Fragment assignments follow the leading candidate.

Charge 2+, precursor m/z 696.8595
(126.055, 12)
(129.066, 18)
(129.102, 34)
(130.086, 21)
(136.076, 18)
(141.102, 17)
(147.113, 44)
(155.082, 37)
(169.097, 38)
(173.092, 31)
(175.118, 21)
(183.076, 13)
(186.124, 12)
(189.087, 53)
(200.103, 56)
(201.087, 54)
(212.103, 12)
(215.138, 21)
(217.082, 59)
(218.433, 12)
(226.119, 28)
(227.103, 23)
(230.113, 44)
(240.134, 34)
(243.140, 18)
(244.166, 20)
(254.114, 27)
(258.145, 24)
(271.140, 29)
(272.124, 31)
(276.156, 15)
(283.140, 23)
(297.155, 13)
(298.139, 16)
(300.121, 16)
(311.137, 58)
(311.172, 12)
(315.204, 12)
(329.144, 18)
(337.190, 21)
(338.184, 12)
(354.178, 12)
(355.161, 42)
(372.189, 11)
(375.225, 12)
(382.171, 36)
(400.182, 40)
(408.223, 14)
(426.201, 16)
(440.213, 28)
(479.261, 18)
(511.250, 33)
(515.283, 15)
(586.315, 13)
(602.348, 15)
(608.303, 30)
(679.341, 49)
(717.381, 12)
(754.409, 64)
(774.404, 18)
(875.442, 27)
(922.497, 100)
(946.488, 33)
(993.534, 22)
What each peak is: y1-H2O = 129.102 | y1-NH3 = 130.086 | y1 = 147.113 | a2 = 173.092 | b2-H2O = 183.076 | int AAG = 200.103 | b2 = 201.087 | int AAP = 240.134 | y2 = 244.166 | b3-H2O = 254.114 | int AAGA = 271.140 | b3 = 272.124 | int GAAP = 297.155 | int EAP = 298.139 | b4-H2O = 311.137 | int AAPA = 311.172 | y3 = 315.204 | b4 = 329.144 | int APAP = 337.190 | a5 = 372.189 | b5-H2O = 382.171 | b5 = 400.182 | int PAPAA = 408.223 | int PAAAE = 440.213 | int PAPAAA = 479.261 | int PAAAEA = 511.250 | y5 = 515.283 | y6 = 586.315 | y8 = 754.409 | y10 = 922.497 | y11 = 993.534
Proposed peptide: EAAGAAPAPAAAEAPK
Est. probability: 0.99
Competing matches: nothing close
Modifications: none
Formula: C60H97N17O21
Matched intensity: 54%
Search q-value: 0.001
Protein: Eukaryotic translation initiation factor 3 subunit A (tif32, Q4WJQ1)
Order taken from the database: E1-A2, P7-A8, P9-A10, A12-E13

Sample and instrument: The sample originates from Aspergillus fumigatus CEA10. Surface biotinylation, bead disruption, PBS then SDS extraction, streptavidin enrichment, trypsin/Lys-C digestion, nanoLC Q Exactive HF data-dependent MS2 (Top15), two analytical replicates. The peptides come from proteins digested with trypsin. The data come from Q Exactive HF.